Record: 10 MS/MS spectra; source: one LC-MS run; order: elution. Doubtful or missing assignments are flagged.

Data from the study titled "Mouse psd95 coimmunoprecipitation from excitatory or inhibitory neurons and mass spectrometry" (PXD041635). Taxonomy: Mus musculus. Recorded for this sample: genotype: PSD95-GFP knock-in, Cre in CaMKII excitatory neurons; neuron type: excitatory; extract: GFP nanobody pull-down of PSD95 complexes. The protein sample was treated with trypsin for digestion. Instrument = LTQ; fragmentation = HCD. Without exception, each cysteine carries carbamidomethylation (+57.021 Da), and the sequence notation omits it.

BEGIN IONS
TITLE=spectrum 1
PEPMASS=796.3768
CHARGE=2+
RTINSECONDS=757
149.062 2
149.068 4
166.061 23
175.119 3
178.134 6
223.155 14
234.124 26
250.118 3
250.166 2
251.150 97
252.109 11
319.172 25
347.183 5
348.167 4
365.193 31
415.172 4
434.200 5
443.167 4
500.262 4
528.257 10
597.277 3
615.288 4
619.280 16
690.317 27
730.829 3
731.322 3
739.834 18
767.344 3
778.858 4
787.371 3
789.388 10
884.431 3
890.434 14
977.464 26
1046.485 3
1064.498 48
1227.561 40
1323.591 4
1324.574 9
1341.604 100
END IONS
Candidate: LHNYSSTVAGQN[+0.9840]SGR
Assignment confidence: secure, 99%
Alternatives: -
Cleavages seen: 12 of 14
Protein: Glutamate receptor ionotropic, NMDA 2B (Grin2b, Q01097)
Species: Mus musculus
Assigned peaks:
- 175.119: y1 +R
- 319.172: y3 +SG
- 434.200: y4 +N[+0.9840]
- 619.280: y6 +GQ
- 690.317: y7 +A
- 789.388: y8 +V
- 890.434: y9 +T
- 977.464: y10 +S
- 1064.498: y11 +S
- 1227.561: y12 +Y
- 1341.604: y13 +N
- 739.834: y14(2+) +H
- 251.150: b2 +LH
- 365.193: b3 +N
- 528.257: b4 +Y
- 615.288: b5 +S
- 1046.485: y11-H2O
- 1323.591: y13-H2O
- 1324.574: y13-NH3
- 730.829: y14-H2O(2+)
- 731.322: y14-NH3(2+)
- 347.183: b3-H2O
- 348.167: b3-NH3
- 597.277: b5-H2O
- 884.431: b8-H2O
- 223.155: a2
- 500.262: a4
- 787.371: prec-H2O(2+)
- 252.109: int. HN
- 415.172: int. HNY

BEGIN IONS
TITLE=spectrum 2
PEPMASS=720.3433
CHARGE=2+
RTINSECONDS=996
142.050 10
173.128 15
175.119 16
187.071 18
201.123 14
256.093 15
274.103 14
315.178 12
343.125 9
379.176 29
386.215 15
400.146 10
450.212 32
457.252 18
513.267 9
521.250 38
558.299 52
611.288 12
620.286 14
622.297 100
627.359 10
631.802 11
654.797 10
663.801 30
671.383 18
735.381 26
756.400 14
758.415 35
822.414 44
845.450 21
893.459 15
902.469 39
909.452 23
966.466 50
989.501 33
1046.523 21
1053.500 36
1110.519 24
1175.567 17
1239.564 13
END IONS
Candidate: LSQ[+0.9840]GSGSSITAAGM[+15.9949]R
Assignment confidence: secure, 99%
Alternatives: -
Cleavages seen: 13 of 14
Protein: Ras/Rap GTPase-activating protein SynGAP (Syngap1, F6SEU4)
Species: Mus musculus
Assigned peaks:
- 175.119: y1 +R
- 379.176: y3 +GM[+15.9949]
- 450.212: y4 +A
- 521.250: y5 +A
- 622.297: y6 +T
- 735.381: y7 +I
- 822.414: y8 +S
- 909.452: y9 +S
- 966.466: y10 +G
- 1053.500: y11 +S
- 1110.519: y12 +G
- 1239.564: y13 +Q[+0.9840]
- 620.286: y13(2+)
- 663.801: y14(2+) +S
- 201.123: b2 +LS
- 315.178: y3-CH4SO
- 386.215: y4-CH4SO
- 457.252: y5-CH4SO
- 558.299: y6-CH4SO
- 671.383: y7-CH4SO
- 758.415: y8-CH4SO
- 845.450: y9-CH4SO
- 902.469: y10-CH4SO
- 989.501: y11-CH4SO
- 1046.523: y12-CH4SO
- 1175.567: y13-CH4SO
- 631.802: y14-CH4SO(2+)
- 654.797: y14-H2O(2+)
- 173.128: a2
- 187.071: int. Q[+0.9840]G
- 256.093: int. SQ[+0.9840]G-H2O
- 274.103: int. SQ[+0.9840]G

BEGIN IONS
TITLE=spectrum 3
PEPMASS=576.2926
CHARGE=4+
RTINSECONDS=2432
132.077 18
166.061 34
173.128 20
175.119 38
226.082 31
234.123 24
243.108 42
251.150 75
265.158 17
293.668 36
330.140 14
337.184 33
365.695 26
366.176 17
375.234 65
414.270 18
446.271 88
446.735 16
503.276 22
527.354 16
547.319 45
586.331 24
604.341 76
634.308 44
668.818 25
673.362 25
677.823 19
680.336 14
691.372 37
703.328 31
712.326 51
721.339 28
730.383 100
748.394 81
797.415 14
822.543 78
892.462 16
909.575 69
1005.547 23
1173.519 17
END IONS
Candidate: IHDLREQLM[+15.9949]N[+0.9840]SSLGSGTASLR
Assignment confidence: secure, 99%
Alternatives: -
Cleavages seen: 14 of 20
Protein: Disks large homolog 4 (Dlg4, Q62108)
Species: Mus musculus
Assigned peaks:
- 175.119: y1 +R
- 375.234: y3 +SL
- 446.271: y4 +A
- 547.319: y5 +T
- 604.341: y6 +G
- 691.372: y7 +S
- 748.394: y8 +G
- 251.150: b2 +IH
- 366.176: b3 +D
- 892.462: b7
- 446.735: b7(2+)
- 1005.547: b8 +L
- 503.276: b8(2+)
- 634.308: b10(2+) +M[+15.9949]N[+0.9840]
- 677.823: b11(2+) +S
- 721.339: b12(2+) +S
- 265.158: y5-H2O(2+)
- 586.331: y6-H2O
- 293.668: y6-H2O(2+)
- 673.362: y7-H2O
- 337.184: y7-H2O(2+)
- 730.383: y8-H2O
- 365.695: y8-H2O(2+)
- 668.818: b11-H2O(2+)

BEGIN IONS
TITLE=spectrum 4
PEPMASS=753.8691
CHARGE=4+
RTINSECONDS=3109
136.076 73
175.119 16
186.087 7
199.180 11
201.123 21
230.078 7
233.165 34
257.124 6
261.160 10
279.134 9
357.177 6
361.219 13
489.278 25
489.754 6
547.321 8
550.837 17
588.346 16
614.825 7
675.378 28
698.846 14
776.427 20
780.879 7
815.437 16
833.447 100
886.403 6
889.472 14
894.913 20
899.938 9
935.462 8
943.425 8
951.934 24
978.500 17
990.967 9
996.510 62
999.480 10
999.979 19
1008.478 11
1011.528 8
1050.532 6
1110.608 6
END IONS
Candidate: DIQEHKFIEAGQYNDNLYGTSVQSVR at M+1
Assignment confidence: secure, 99%
Alternatives: -
Cleavages seen: 13 of 25
Protein: Disks large homolog 2 (Dlg2, Q91XM9)
Species: Mus musculus
Assigned peaks:
- 175.119: y1 +R
- 361.219: y3 +SV
- 489.278: y4 +Q
- 588.346: y5 +V
- 675.378: y6 +S
- 776.427: y7 +T
- 833.447: y8 +G
- 996.510: y9 +Y
- 357.177: b3 +DIQ
- 1011.528: b8
- 698.846: b12(2+)
- 894.913: b15(2+) +YND
- 951.934: b16(2+) +N
- 1008.478: b17(2+) +L
- 815.437: y8-H2O
- 978.500: y9-H2O
- 489.754: y9-H2O(2+)
- 886.403: b15-NH3(2+)
- 943.425: b16-NH3(2+)
- 201.123: a2
- 186.087: int. GQ
- 230.078: int. ND
- 233.165: int. FI-CO
- 257.124: int. AGQ
- 261.160: int. FI
- 136.076: immonium Y

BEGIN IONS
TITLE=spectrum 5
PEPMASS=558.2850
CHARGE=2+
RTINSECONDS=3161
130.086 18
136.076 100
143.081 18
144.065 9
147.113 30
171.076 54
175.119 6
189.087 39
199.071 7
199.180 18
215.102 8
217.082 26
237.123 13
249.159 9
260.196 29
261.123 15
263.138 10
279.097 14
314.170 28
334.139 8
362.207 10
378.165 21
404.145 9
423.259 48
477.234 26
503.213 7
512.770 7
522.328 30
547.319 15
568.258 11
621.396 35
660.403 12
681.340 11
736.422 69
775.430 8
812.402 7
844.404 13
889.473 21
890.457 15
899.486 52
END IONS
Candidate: N[+0.9840]TYDVVYLK
Assignment confidence: probable, 95%
Alternatives: -
Cleavages seen: 7 of 8
Assigned peaks:
- 147.113: y1 +K
- 260.196: y2 +L
- 423.259: y3 +Y
- 522.328: y4 +V
- 621.396: y5 +V
- 736.422: y6 +D
- 899.486: y7 +Y
- 217.082: b2 +N[+0.9840]T
- 130.086: y1-NH3
- 199.071: b2-H2O
- 189.087: a2
- 215.102: int. DV
- 263.138: int. VY
- 279.097: int. YD
- 314.170: int. DVV
- 362.207: int. VVY
- 378.165: int. YDV
- 477.234: int. YDVV
- 136.076: immonium Y

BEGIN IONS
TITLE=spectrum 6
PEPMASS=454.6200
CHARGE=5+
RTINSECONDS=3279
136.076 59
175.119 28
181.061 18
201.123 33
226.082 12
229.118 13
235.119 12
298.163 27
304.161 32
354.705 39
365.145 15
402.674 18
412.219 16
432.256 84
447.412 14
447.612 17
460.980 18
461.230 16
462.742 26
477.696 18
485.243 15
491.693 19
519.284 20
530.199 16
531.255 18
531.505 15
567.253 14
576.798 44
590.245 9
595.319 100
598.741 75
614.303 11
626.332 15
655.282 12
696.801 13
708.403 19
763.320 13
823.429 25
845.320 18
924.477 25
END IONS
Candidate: ENSPHWEHVDLTDIYKER at M+1
Assignment confidence: secure, 99%
Alternatives: -
Cleavages seen: 11 of 17
Protein: Glutamate receptor ionotropic, NMDA 2B (Grin2b, Q01097)
Species: Mus musculus
Assigned peaks:
- 175.119: y1 +R
- 304.161: y2 +E
- 432.256: y3 +K
- 595.319: y4 +Y
- 298.163: y4(2+)
- 708.403: y5 +I
- 354.705: y5(2+)
- 823.429: y6 +D
- 412.219: y6(2+)
- 924.477: y7 +T
- 462.742: y7(2+)
- 519.284: y8(2+) +L
- 576.798: y9(2+) +D
- 626.332: y10(2+) +V
- 614.303: y14(3+)
- 226.082: b2-H2O
- 201.123: int. DL-CO
- 229.118: int. DL
- 235.119: int. PH
- 590.245: int. HWEH
- 136.076: immonium Y

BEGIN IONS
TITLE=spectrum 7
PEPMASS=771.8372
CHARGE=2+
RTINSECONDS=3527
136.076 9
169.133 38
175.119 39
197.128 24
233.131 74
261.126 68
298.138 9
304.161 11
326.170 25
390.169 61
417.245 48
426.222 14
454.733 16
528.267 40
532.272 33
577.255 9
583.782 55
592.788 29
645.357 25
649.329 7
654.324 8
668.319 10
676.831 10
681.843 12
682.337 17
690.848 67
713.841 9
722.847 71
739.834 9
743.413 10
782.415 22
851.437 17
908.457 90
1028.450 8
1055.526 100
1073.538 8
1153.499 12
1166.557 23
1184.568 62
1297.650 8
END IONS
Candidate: M[+15.9949]LEFGS[+79.9663]HLDLER
Assignment confidence: secure, 99%
Alternatives: -
Cleavages seen: 8 of 11
Assigned peaks:
- 175.119: y1 +R
- 304.161: y2 +E
- 417.245: y3 +L
- 532.272: y4 +D
- 645.357: y5 +L
- 782.415: y6 +H
- 1153.499: y9 +FGS[+79.9663]
- 577.255: y9(2+)
- 261.126: b2 +M[+15.9949]L
- 390.169: b3 +E
- 851.437: y7-H3PO4
- 426.222: y7-H3PO4(2+)
- 908.457: y8-H3PO4
- 454.733: y8-H3PO4(2+)
- 1055.526: y9-H3PO4
- 528.267: y9-H3PO4(2+)
- 1184.568: y10-H3PO4
- 592.788: y10-H3PO4(2+)
- 1297.650: y11-H3PO4
- 649.329: y11-H3PO4(2+)
- 197.128: b2-CH4SO
- 326.170: b3-CH4SO
- 1028.450: b9-H3PO4
- 233.131: a2
- 722.847: prec-H3PO4(2+)
- 739.834: prec-CH4SO(2+)

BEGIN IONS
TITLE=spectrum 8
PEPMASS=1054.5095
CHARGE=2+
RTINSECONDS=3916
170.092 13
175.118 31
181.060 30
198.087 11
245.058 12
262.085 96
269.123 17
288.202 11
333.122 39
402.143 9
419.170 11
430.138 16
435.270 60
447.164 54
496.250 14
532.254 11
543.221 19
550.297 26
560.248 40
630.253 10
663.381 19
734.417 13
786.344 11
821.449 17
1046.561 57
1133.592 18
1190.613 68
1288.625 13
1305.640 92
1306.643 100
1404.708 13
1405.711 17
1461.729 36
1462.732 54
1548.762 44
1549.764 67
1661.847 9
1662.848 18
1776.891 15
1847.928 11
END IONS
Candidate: NM[+15.9949]ANLSGVN[+0.9840]GSPQSALDFIR
Assignment confidence: secure, 99%
Alternatives: -
Cleavages seen: 17 of 19
Protein: Glutamate receptor ionotropic, NMDA 2B (Grin2b, Q01097)
Species: Mus musculus
Assigned peaks:
- 175.118: y1 +R
- 288.202: y2 +I
- 435.270: y3 +F
- 550.297: y4 +D
- 663.381: y5 +L
- 734.417: y6 +A
- 821.449: y7 +S
- 1046.561: y9 +PQ
- 1133.592: y10 +S
- 1190.613: y11 +G
- 1305.640: y12 +N[+0.9840]
- 1404.708: y13 +V
- 1461.729: y14 +G
- 1548.762: y15 +S
- 1661.847: y16 +L
- 262.085: b2 +NM[+15.9949]
- 333.122: b3 +A
- 447.164: b4 +N
- 560.248: b5 +L
- 1288.625: y12-NH3
- 198.087: b2-CH4SO
- 245.058: b2-NH3
- 269.123: b3-CH4SO
- 430.138: b4-NH3
- 496.250: b5-CH4SO
- 543.221: b5-NH3
- 630.253: b6-NH3
- 786.344: b8-NH3
- 419.170: a4
- 532.254: a5
- 1306.643: y12 M+1
- 1405.711: y13 M+1
- 1462.732: y14 M+1
- 1549.764: y15 M+1

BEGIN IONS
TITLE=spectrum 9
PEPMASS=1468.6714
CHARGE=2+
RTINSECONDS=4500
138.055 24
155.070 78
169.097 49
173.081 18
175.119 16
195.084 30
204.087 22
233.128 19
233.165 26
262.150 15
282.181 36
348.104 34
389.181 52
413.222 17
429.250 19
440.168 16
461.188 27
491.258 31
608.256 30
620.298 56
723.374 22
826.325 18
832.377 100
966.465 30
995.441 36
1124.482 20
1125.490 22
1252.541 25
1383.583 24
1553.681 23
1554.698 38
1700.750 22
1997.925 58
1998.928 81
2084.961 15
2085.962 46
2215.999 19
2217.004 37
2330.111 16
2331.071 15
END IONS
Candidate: FLCPAIM[+15.9949]SPSLFGLMQEYPDEQTSR at M+3
Assignment confidence: favoured, 70%
Alternatives: FLCP[+15.9949]AIMSPSLFGLMQEYPDEQTSR at M+3 (outside chance, 15%)
Protein: Ras/Rap GTPase-activating protein SynGAP (Syngap1, F6SEU4)
Species: Mus musculus
Assigned peaks for the leading candidate:
- 175.119: y1 +R
- 262.150: y2 +S
- 491.258: y4 +QT
- 620.298: y5 +E
- 832.377: y7 +PD
- 995.441: y8 +Y
- 1124.482: y9 +E
- 1252.541: y10 +Q
- 1383.583: y11 +M
- 1553.681: y13 +GL
- 1700.750: y14 +F
- 1997.925: y17 +PSL
- 2084.961: y18 +S
- 233.165: a2
- 282.181: int. PAI
- 1125.490: y9 M+1
- 1998.928: y17 M+1
- 2085.962: y18 M+1

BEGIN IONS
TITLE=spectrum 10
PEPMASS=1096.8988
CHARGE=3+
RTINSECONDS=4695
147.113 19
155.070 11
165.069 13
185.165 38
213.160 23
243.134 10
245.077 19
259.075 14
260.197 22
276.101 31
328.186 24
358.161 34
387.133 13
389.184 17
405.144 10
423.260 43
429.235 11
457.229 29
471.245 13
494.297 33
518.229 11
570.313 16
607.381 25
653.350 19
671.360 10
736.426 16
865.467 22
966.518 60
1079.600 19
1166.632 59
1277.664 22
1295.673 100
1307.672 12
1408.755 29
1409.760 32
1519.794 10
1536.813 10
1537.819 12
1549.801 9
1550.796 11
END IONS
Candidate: VLDEITLCRTDLEIQYETLSEELTYLK at M+1
Assignment confidence: probable, 90%
Alternatives: -
Cleavages seen: 8 of 26
Protein: Keratin, type I cytoskeletal 25 (Krt25, Q8VCW2)
Species: Mus musculus
Assigned peaks:
- 147.113: y1 +K
- 260.197: y2 +L
- 423.260: y3 +Y
- 213.160: b2 +VL
- 328.186: b3 +D
- 457.229: b4 +E
- 570.313: b5 +I
- 671.360: b6 +T
- 1307.672: y11-H2O
- 653.350: b6-H2O
- 185.165: a2
- 429.235: a4
- 358.161: int. LDE
- 471.245: int. LDEI